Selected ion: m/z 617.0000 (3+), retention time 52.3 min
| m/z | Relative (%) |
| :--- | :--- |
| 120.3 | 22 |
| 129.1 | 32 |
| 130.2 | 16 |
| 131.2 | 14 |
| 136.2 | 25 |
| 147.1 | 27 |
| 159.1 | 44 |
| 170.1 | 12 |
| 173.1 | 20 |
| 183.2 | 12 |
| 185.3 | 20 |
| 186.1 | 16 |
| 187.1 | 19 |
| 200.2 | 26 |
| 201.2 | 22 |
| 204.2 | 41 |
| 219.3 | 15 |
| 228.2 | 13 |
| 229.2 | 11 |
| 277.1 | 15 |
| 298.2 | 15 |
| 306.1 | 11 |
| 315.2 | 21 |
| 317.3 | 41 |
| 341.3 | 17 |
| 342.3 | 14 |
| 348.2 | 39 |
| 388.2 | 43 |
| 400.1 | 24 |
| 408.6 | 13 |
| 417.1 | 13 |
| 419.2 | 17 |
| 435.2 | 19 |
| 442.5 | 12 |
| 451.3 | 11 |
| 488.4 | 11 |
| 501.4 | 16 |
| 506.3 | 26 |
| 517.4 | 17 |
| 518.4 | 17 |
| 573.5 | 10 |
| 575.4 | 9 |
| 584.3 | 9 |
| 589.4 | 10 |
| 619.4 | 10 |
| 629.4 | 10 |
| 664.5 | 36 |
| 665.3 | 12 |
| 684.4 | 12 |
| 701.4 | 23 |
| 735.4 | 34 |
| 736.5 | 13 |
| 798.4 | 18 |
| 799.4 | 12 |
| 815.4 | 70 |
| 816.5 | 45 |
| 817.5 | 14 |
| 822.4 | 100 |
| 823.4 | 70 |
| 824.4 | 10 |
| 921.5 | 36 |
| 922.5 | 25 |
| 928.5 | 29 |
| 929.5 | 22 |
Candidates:
1) WKGESLNIVSAFEALGK (0.99)
Calculated monoisotopic mass: 1847.9781 Da | Intensity explained: 52% | Cleavages seen: 13 of 16 | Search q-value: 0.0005 | From protein: Dihydroxy-acid dehydratase (ilvD, A0AAC9D341) | Location: 154-170 | Order not fixed by the main ion series: W1-K2, G3-E4, S5-L6
Ions assigned:
  147.1 y1
  204.2 y2
  317.3 y3
  388.2 y4
  517.4 y5
  664.5 y6
  735.4 y7
  822.4 y8
  921.5 y9
  315.2 b2
  501.4 b4
  701.4 b6
  815.4 b7
  928.5 b8
  129.1 y1-H2O
  298.2 b2-NH3
  798.4 b7-NH3
  159.1 imm(W)
  665.3 y6 M+1
  736.5 y7 M+1
  816.5 b7 M+1
  922.5 y9 M+1
  929.5 b8 M+1

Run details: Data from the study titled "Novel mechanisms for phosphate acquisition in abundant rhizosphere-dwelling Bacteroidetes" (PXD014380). This one is from Flavobacterium sp. 316. Sample details: strain: DSM2064 (UW101); treatment: phosphate replete; dose: 1.4 mM KH2PO4; medium: Minimal A medium with glucose. The protease here was trypsin. The peptides were measured on Orbitrap Fusion ETD. Low-resolution MS/MS; allow 0.5 m/z on fragment masses.